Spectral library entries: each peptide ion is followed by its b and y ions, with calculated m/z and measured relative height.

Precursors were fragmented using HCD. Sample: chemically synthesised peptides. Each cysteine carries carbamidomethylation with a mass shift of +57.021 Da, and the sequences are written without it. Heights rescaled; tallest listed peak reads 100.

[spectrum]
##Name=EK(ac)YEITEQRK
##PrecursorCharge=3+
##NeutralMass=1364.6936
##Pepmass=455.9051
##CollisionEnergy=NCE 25
Mass & abundance & assignment \\
533.78 & 100 & y8^2 \\
452.25 & 23 & y7^2 \\
387.73 & 13 & y6^2 \\
331.19 & 10 & y5^2 \\
661.36 & 9 & y5 \\
560.32 & 6 & y4 \\
431.27 & 4 & y3 \\
618.83 & 4 & y9^2 \\
774.45 & 4 & y6 \\
300.16 & 2 & b2 \\
592.26 & 2 & b4 \\
216.14 & 1 & y3^2 \\
280.66 & 1 & y4^2 \\

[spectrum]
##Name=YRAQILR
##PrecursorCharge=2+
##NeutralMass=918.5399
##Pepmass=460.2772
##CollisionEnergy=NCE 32
Mass & abundance & assignment \\
600.38 & 100 & y5 \\
175.12 & 88 & y1 \\
632.35 & 55 & b5 \\
745.44 & 40 & b6 \\
519.27 & 35 & b4 \\
529.35 & 19 & y4 \\
320.17 & 14 & b2 \\
378.75 & 10 & y6^2 \\
401.29 & 10 & y3 \\
288.20 & 9 & y2 \\
260.14 & 5 & b4^2 \\
391.21 & 4 & b3 \\

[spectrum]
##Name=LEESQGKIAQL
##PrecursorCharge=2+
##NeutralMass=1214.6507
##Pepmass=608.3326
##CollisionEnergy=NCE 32
Mass & abundance & assignment \\
243.13 & 100 & b2 \\
629.40 & 16 & y6 \\
372.18 & 14 & b3 \\
973.53 & 13 & y9 \\
844.49 & 11 & y8 \\
132.10 & 9 & y1 \\
260.16 & 9 & y2 \\
956.50 & 9 & b9 \\
772.38 & 5 & b7 \\
885.47 & 5 & b8 \\
331.20 & 4 & y3 \\
459.21 & 4 & b4 \\
572.38 & 3 & y5 \\
757.46 & 3 & y7 \\
1084.56 & 3 & b10 \\
1102.57 & 3 & y10 \\
379.23 & 2 & y7^2 \\
478.76 & 2 & b9^2 \\
487.27 & 2 & y9^2 \\
587.27 & 2 & b5 \\
444.28 & 1 & y4 \\
542.79 & 1 & b10^2 \\
644.29 & 1 & b6 \\

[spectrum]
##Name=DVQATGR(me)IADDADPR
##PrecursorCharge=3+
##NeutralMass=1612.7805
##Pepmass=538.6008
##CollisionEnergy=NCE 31
Mass & abundance & assignment \\
272.17 & 100 & y2 \\
700.35 & 35 & y13^2 \\
636.32 & 33 & y12^2 \\
215.10 & 29 & b2 \\
600.80 & 18 & y11^2 \\
343.16 & 14 & b3 \\
550.28 & 7 & y10^2 \\
175.12 & 6 & y1 \\
458.24 & 5 & y4 \\
573.26 & 5 & y5 \\
688.29 & 5 & y6 \\
414.20 & 4 & b4 \\
759.33 & 3 & y7 \\
742.38 & 2 & b7 \\
872.41 & 1 & y8 \\

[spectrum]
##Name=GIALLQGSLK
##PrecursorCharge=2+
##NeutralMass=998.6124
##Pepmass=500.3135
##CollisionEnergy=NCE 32
Mass & abundance & assignment \\
829.51 & 100 & y8 \\
645.39 & 86 & y6 \\
242.15 & 71 & b3 \\
171.11 & 53 & b2 \\
758.48 & 45 & y7 \\
404.25 & 38 & y4 \\
532.31 & 34 & y5 \\
355.23 & 16 & b4 \\
147.11 & 13 & y1 \\
260.20 & 8 & y2 \\
347.23 & 8 & y3 \\
323.20 & 5 & y6^2 \\
379.74 & 3 & y7^2 \\
415.26 & 2 & y8^2 \\
468.32 & 2 & b5 \\

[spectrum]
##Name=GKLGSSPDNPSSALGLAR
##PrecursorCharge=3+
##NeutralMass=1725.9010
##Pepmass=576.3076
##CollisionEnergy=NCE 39
Mass & abundance & assignment \\
416.26 & 100 & y4 \\
687.41 & 92 & y7 \\
529.35 & 59 & y5 \\
774.45 & 50 & y8 \\
600.38 & 41 & y6 \\
871.50 & 34 & y9 \\
856.42 & 33 & b9 \\
175.12 & 31 & y1 \\
186.12 & 28 & b2 \\
742.37 & 18 & b8 \\
299.21 & 10 & b3 \\
530.29 & 10 & b6 \\
246.16 & 9 & y2 \\
359.24 & 9 & y3 \\
436.25 & 8 & y9^2 \\
356.23 & 5 & b4 \\
443.26 & 5 & b5 \\
265.18 & 2 & y5^2 \\
428.71 & 2 & b9^2 \\
477.24 & 2 & b10^2 \\
985.54 & 2 & y10 \\
1100.57 & 2 & y11 \\

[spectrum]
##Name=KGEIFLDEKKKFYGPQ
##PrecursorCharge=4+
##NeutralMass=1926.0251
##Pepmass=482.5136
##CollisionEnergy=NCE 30
Mass & abundance & assignment \\
147.08 & 100 & y1 \\
428.25 & 57 & b4 \\
561.98 & 54 & b14^3 \\
620.32 & 39 & y10^2 \\
575.32 & 37 & b5 \\
676.86 & 37 & y11^2 \\
594.33 & 32 & b15^3 \\
244.13 & 22 & y2 \\
315.17 & 14 & b3 \\
750.40 & 12 & y12^2 \\
803.43 & 11 & b7 \\
301.15 & 9 & y3 \\
842.46 & 7 & b14^2 \\
562.81 & 6 & y9^2 \\
658.88 & 6 & b11^2 \\
186.12 & 3 & b2 \\